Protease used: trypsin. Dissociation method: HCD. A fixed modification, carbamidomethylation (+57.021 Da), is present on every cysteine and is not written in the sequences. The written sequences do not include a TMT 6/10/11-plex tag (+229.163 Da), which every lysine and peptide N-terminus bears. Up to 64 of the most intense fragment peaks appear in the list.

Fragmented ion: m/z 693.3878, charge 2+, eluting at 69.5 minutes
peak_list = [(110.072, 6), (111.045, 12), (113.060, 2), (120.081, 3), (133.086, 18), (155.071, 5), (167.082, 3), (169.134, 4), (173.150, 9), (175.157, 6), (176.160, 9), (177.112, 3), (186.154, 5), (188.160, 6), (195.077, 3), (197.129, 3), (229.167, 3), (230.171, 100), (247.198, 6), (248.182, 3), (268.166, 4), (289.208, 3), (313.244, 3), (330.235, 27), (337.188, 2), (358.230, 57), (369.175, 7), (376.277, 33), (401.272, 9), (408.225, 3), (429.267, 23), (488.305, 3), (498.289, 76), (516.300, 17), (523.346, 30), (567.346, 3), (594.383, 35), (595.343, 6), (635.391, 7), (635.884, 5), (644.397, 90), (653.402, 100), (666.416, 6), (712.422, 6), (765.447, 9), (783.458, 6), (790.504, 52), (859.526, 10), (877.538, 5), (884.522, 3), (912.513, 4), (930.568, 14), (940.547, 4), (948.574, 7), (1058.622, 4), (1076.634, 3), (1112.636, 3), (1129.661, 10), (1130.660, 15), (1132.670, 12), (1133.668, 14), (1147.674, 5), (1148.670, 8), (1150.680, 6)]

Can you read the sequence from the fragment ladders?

The 2+ precursor at m/z 693.3878 corresponds to a neutral mass of 1384.761 Da.

y-ion series, C-terminus onward, starting at 19.018 (water plus a proton):
y1 376.277: +357.259 = K(+229.16)
y2 523.346: +147.069 = F
y3 594.383: +71.037 = A
y5 790.504: +196.121 = a gap, perhaps P + V
What remains between the final y ion and the whole peptide (MH+)? 595.26 = residues not identified by this step

b ions in order from the N-terminus, measured from a proton (1.007):
b1 358.230: +357.223 = Q with the terminal +229.16
b2 429.267: +71.037 = A

The complement of y 790.504 lies 167.00 from b 429.267: S(+79.97)

Result: QAS(ph)[196.121]AFK, incomplete where a mass is shown.

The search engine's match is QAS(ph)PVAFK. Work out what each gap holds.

PV accounts for the 196.121 gap (calc. 196.121).
Peptide mass: 1384.752 Da (calculated).

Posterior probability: 99%
Fragment matches: imm F = 120.081; int PV-CO = 169.134; int PV = 197.129; cleaved tag = 230.171; int PVA = 268.166; a1 = 330.235; b1 = 358.230; y1 = 376.277; a2 = 401.272; b2 = 429.267; b3-H3PO4 = 498.289; y2 = 523.346; y3 = 594.383; b4-H3PO4 = 595.343; precursor-H3PO4++ = 644.397; b6-H3PO4 = 765.447; y5 = 790.504; y6-H3PO4 = 859.526; b7-H3PO4 = 912.513; y7-H3PO4 = 930.568